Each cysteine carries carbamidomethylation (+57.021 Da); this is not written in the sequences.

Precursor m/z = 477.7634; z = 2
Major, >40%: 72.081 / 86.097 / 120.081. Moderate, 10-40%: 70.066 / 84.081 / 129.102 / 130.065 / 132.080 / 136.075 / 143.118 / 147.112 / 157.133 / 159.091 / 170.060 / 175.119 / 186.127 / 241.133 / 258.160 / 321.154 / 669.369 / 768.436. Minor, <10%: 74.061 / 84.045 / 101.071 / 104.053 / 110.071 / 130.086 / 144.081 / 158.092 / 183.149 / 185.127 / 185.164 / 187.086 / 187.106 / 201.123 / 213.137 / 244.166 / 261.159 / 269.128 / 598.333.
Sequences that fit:
1) WVALFYR (almost certain)
Elemental formula: C49H67N11O9
Calculated monoisotopic mass: 953.5123 Da
Mass error: -0.1 ppm
Backbone bonds with an ion: 4 of 6
Precursor neutral mass: 953.512 Da
Order taken from the database: L4-Y6
Identified fragments: 86.10 [imm. L/I], 72.08 [imm. V], 120.08 [imm. F], 159.09 [imm. W], 669.37 [y5], 258.16 [a2], 175.12 [y1], 136.08 [imm. Y], 768.44 [y6], 321.15 [y2-NH3], 157.13 [internal-AL-CO], 158.09 [y1-NH3], 598.33 [y4], 185.13 [internal-AL], 261.16 [internal-LF]

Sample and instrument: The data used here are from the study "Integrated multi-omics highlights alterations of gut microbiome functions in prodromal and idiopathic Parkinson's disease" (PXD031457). Recorded for this sample: organism: human gut metagenome; material: feces. The enzyme used for digestion was trypsin. The experiment used Q Exactive HF as its mass spectrometer.